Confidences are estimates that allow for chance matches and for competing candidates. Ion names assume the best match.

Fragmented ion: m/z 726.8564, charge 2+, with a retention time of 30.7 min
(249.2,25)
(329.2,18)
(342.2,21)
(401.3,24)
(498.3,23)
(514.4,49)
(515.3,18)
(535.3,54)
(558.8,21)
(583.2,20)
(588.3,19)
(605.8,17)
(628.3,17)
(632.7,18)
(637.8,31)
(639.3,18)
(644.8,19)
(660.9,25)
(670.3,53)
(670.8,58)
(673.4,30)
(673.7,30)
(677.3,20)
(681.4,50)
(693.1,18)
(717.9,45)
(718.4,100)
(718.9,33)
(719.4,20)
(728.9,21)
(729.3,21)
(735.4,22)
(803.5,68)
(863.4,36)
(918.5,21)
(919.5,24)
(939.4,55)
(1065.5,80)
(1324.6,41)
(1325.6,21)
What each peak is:
  401.3 y3
  514.4 y4
  515.3 y4 M+1
  535.3 b5
  717.9 p-18^2+
  803.5 y6
  918.5 y7
  939.4 b8
  1065.5 y8
  1324.6 y11
  1325.6 y11 M+1
Shortlist: {"KGSDFDC[+57.0215]ELRLL": "99%"}
Modified residues: carbamidomethylation on C7 | Formula: C62H101N17O21S | Calculated mass: 1451.7079 Da | Mass error: -6.6 ppm | Explained intensity: 36% | Bond coverage: 6 of 11 | Source protein: Heterogeneous nuclear ribonucleoprotein K (HNRNPK, P61978) | Protein positions: 139-150 | Species: Homo sapiens | Observed mass: 1451.698 Da | Residues whose order the peaks leave open: G2-D4, C7-E8, R10-L12

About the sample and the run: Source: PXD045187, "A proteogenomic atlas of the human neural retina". Taxon: Homo sapiens. The sample: material: neural retina; clinical group: healthy (no visual impairment). Protease used: chymotrypsin. The spectra were recorded on timsTOF Pro 2. Expect fragment mass errors of up to 0.5 m/z.